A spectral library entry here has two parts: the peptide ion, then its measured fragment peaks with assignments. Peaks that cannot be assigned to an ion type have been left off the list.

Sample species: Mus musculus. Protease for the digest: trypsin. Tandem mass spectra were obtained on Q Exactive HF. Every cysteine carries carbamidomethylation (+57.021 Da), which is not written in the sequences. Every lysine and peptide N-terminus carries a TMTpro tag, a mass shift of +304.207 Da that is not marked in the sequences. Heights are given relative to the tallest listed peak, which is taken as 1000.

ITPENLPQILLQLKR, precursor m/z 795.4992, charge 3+
[158.092, 136] <y1-NH3>; [175.119, 642] <y1>; [305.214, 804] <cleaved tag>;
[328.151, 260] <TPE internal>; [339.202, 174] <LPQ internal>; [341.145, 362] <PEN internal>;
[390.303, 391] <a1>; [418.298, 758] <b1>; [519.346, 677] <b2>;
[706.968, 253] <y9++>; [745.440, 173] <b4>; [859.485, 555] <b5>;
[933.579, 203] <y13++>; [961.650, 205] <y5>; [972.569, 392] <b6>;
[1074.732, 250] <y6>; [1412.927, 1000] <y9>; [1866.151, 214] <y13>
Confidence: almost certain, 99%

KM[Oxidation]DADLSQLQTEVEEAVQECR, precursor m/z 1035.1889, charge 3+
[175.119, 306] <y1>; [216.098, 113] <SQ internal>; [305.214, 253] <cleaved tag>;
[318.123, 118] <y2-NH3>; [335.149, 543] <y2>; [464.192, 152] <y3>;
[500.293, 190] <b3++>; [592.251, 333] <y4>; [593.325, 548] <b5++>;
[649.868, 266] <b6++>; [684.379, 153] <b7-H2O++>; [691.320, 232] <y5>;
[693.384, 236] <b7++>; [737.516, 112] <b1>; [748.407, 213] <b8-H2O++>;
[757.413, 402] <b8++>; [762.357, 572] <y6>; [813.955, 258] <b9++>;
[877.984, 183] <b10++>; [891.400, 525] <y7>; [935.581, 97] <b3-CH4SO>;
[993.028, 95] <b12++>; [1020.442, 732] <y8>; [1119.510, 736] <y9>;
[1121.646, 174] <b5-CH4SO>; [1230.544, 141] <y10-H2O>; [1248.552, 503] <y10>;
[1349.601, 1000] <y11>; [1459.648, 169] <y12-H2O>; [1460.638, 374] <y12-NH3>;
[1477.660, 612] <y12>; [1590.743, 367] <y13>; [1701.784, 98] <y14-NH3>;
[1718.802, 116] <y14>; [1805.832, 199] <y15>; [1918.919, 242] <y16>;
[2104.987, 139] <y18>
Confidence: almost certain, 99%

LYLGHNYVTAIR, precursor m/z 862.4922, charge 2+
[136.076, 361] <Y immonium>; [175.119, 523] <y1>; [305.214, 562] <cleaved tag>;
[390.303, 422] <a1>; [418.298, 1000] <b1>; [460.288, 88] <y4>;
[501.788, 345] <b6++>; [553.367, 92] <a2>; [559.357, 84] <y5>;
[581.362, 288] <b2>; [583.320, 183] <b7++>; [674.373, 127] <b9-H2O++>;
[694.446, 123] <b3>; [722.420, 113] <y6>; [751.468, 168] <b4>;
[819.437, 93] <y7-NH3>; [836.465, 128] <y7>; [973.522, 137] <y8>;
[1030.543, 344] <y9>; [1143.627, 291] <y10>; [1306.690, 472] <y11>
Confidence: almost certain, 99%

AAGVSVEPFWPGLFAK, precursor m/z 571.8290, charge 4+
[120.081, 958] <F immonium>; [155.081, 245] <PG internal>; [159.092, 593] <W immonium>;
[159.113, 166] <VS-CO internal>; [187.108, 115] <VS internal>; [217.133, 471] <PF-CO internal>;
[229.118, 44] <VE internal>; [245.128, 414] <PF internal>; [268.165, 186] <PGL internal>;
[305.214, 141] <cleaved tag>; [341.160, 88] <WPG internal>; [348.256, 80] <a1>;
[376.251, 253] <b1>; [431.208, 134] <PFW internal>; [447.288, 288] <b2>;
[451.320, 1000] <y1>; [468.795, 90] <y6++>; [504.310, 851] <b3>;
[505.332, 80] <y2-NH3>; [522.357, 812] <y2>; [575.383, 182] <a4>;
[585.282, 50] <PFWPG internal>; [603.378, 464] <b4>; [669.426, 364] <y3>;
[672.400, 709] <b5-H2O>; [690.411, 562] <b5>; [698.367, 46] <PFWPGL internal>;
[761.484, 48] <a6>; [771.468, 123] <b6-H2O>; [782.509, 67] <y4>;
[789.481, 101] <b6>; [839.531, 108] <y5>; [918.522, 350] <b7>;
[936.583, 362] <y6>; [1162.643, 89] <b9>
Confidence: almost certain, 99%

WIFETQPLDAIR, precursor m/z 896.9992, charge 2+
[120.081, 489] <F immonium>; [158.092, 132] <y1-NH3>; [159.092, 151] <W immonium>;
[175.119, 637] <y1>; [305.214, 493] <cleaved tag>; [326.171, 151] <PLD internal>;
[359.240, 1000] <y3>; [397.208, 165] <PLDA internal>; [463.298, 261] <a1>;
[491.294, 482] <b1>; [667.377, 94] <y6-NH3>; [684.404, 218] <y6>;
[751.447, 152] <b3>; [880.489, 163] <b4>; [913.510, 290] <y8>;
[1042.550, 75] <y9>; [1109.596, 143] <b6>; [1189.622, 255] <y10>;
[1302.705, 282] <y11>
Confidence: almost certain, 99%